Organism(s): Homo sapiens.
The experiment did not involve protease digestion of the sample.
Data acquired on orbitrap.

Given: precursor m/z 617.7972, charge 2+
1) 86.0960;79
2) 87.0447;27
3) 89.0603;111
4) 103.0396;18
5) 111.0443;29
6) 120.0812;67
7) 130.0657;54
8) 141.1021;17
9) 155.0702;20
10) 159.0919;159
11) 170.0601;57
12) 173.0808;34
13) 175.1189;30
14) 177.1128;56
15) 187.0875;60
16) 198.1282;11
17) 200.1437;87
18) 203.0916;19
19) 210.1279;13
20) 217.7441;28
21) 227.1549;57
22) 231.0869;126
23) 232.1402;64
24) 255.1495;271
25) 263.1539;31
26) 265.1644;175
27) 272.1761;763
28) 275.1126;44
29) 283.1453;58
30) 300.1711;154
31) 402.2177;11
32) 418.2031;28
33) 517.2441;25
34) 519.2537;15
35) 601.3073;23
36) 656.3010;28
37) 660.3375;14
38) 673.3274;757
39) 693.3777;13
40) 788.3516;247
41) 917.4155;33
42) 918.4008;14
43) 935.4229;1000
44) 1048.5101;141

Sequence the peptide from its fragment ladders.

Precursor m/z 617.7972 at 2+ works out to 1233.580 Da neutral mass.

Reading from the C-terminal end, the y series starts at water plus a proton (19.018):
y1 175.1189: +156.1011 = R
y2 232.1402: +57.0213 = G
y 418.2031: +186.0629 = possibly W, or A + D, or E + G (order not shown)
y 519.2537: +101.0506 = T
y 673.3274: +154.0737 = possibly G + P (order not shown)
y 788.3516: +115.0242 = D
y 935.4229: +147.0713 = F
y 1048.5101: +113.0872 = L/I
From the end of the y ladder to the whole peptide (MH+): 186.08 = W

So far the sequence reads WLFD<154.0737>T<186.0629>GR, with masses in place of the unread parts. Leu and Ile weigh the same, so both are written L.

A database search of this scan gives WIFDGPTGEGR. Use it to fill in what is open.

The gap of 154.0737 is GP, calculated 154.074.
The gap of 186.0629 is GE, calculated 186.064.
The whole peptide comes to 1233.578 Da, against 1233.580 measured.

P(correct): 0.99
Fragment assignments:
y1: 175.1189
y2: 232.1402
y4: 418.2031
y5: 519.2537
y7: 673.3274
y8: 788.3516
y9: 935.4229
y10: 1048.5101
b2: 300.1711
y7-17: 656.3010
y9-18: 917.4155
y9-17: 918.4008
a2: 272.1761
immonium L/I: 86.0960
immonium F: 120.0812
immonium W: 159.0919